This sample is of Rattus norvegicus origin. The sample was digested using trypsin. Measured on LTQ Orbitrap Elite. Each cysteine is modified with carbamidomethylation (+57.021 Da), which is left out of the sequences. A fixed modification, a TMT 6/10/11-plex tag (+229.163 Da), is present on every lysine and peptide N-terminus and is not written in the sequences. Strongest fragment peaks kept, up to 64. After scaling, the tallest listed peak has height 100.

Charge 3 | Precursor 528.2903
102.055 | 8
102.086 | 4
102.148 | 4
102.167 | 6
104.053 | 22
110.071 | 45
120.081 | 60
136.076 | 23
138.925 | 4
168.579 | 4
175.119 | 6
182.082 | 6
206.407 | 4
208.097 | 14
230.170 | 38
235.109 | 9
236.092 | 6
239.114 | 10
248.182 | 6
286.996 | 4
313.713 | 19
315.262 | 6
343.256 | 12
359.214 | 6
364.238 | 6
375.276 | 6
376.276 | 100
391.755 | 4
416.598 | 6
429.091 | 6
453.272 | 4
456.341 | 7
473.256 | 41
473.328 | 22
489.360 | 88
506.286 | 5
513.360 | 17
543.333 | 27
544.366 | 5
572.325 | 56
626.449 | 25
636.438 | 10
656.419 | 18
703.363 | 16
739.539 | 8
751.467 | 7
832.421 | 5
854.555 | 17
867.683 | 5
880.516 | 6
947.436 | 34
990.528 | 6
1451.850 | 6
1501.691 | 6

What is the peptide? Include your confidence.
ENVMEDFLK (99%)

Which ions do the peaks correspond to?
Imm-E (102.055) | Imm-M (104.053) | Imm-F (120.081) | intact tag (230.170) | b1 (359.214) | y1 (376.276) | b2 (473.256) | y2 (489.360) | b3 (572.325) | b4 (703.363) | b6 (947.436)

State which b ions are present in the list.
b1, b2, b3, b4 and b6.

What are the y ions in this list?
y1 and y2.